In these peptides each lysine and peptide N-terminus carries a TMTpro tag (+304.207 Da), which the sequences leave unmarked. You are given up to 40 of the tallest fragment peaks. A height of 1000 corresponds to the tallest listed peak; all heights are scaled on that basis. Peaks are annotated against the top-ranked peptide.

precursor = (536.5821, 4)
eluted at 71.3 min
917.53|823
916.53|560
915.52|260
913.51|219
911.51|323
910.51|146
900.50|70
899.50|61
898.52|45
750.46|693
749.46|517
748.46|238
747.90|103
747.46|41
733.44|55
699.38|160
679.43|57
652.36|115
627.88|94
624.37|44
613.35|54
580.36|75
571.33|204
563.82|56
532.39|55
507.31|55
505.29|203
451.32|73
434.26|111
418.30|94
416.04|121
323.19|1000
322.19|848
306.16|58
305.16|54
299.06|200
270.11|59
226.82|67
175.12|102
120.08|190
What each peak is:
451.32: y(1) +K
580.36: y(2) +E
679.43: y(3) +V
507.31: b(7)++
571.33: b(8)++ +Q
627.88: b(9)++ +I
Plausible peptides:
1. SRPSAPIQIPIVEK (highly likely, 90%)
Mods: only the fixed ones
Elemental formula: C85[13C]14H169N21[15N]4O26
Monoisotopic mass: 2142.3022 Da
Precursor error: -1.3 ppm
Intensity explained: 7%
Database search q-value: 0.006
Source protein: Pseudouridine synthase Rlu family protein (Bd1323, Q6MND5)
Location: 2-15
Taxon: Bdellovibrio bacteriovorus
Precursor neutral mass: 2142.299 Da

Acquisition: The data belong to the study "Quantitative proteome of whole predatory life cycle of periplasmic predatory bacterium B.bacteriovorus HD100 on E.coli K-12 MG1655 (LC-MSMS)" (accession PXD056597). Taxonomy: Bdellovibrio bacteriovorus HD100. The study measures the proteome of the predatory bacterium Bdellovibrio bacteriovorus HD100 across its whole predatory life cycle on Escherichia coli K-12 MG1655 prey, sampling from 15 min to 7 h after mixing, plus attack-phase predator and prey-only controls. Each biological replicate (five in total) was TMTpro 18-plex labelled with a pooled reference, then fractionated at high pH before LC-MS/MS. The digest was prepared with trypsin. Spectrometer: Orbitrap Fusion Lumos.